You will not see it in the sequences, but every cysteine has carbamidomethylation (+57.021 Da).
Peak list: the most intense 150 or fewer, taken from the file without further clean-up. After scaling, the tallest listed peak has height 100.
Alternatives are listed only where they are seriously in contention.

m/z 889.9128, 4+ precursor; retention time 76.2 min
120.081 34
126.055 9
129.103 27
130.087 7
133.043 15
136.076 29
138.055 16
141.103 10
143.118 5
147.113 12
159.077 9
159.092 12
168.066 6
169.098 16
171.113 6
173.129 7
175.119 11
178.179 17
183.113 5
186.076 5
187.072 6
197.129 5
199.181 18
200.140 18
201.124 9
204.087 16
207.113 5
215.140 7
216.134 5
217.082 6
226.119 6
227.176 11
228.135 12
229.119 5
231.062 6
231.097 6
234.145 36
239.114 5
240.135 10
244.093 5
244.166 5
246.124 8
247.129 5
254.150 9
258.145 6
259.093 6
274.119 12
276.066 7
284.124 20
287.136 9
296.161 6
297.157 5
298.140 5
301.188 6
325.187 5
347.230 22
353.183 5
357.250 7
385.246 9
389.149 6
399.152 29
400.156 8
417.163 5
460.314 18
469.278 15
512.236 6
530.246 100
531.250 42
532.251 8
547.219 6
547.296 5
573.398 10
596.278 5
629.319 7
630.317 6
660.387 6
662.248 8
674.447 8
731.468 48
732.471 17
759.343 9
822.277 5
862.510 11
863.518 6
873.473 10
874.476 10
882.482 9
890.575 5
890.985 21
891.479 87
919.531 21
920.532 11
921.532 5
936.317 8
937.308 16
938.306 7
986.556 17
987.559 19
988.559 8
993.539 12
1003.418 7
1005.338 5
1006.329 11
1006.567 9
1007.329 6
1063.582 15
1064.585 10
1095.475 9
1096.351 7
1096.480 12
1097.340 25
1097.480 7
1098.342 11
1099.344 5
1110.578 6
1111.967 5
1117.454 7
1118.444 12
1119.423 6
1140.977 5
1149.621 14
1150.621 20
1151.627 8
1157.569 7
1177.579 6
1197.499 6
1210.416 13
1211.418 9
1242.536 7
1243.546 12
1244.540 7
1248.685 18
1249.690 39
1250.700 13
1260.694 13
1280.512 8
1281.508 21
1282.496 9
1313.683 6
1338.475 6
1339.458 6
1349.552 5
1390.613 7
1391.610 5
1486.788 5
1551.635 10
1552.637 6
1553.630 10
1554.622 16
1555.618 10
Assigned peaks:
731.468: y7
234.145: y2
120.081: imm F
129.103: y1-H2O
1097.340: b8
347.230: y3
919.531: y9
460.314: y4
732.471: y7 iso1
937.308: b7
1063.582: y11
133.043: imm C(cam)
1210.416: b9
147.113: y1
228.135: internal LGG
920.532: y9 iso1
1098.342: b8 iso1
862.510: y8
1064.585: y11 iso1
573.398: y5
240.135: b2-H2O
385.246: internal GTLL
1006.567: y10
1211.418: b9 iso1
674.447: y6
662.248: b5
938.306: b7 iso1
130.087: y1-NH3
547.219: b4
258.145: b2
389.149: internal DCL
1338.475: b10
863.518: y8 iso1
216.134: y2-H2O
921.532: y9 iso2
822.277: b6
1099.344: b8 iso2
Best match: KECEN(deam)CDCLQGFQLTHSLGGGTGSGMGTLLISK
How sure: 98%
Modified residues: deamidation on N5 | Elemental formula: C146H238N42O53S4 | Mass error: +3.3 ppm | Matched intensity: 28% | Backbone bonds with an ion: 19 of 32 | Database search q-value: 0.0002 | Stretches of unproven order: K1-E2, C3-E4, G11-T22

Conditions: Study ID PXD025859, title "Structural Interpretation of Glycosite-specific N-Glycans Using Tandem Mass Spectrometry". The sample: organism: Mus musculus; material: brain; treatment: sialidase. Protease: trypsin. The instrument was Orbitrap Fusion Lumos, and the fragmentation method was HCD.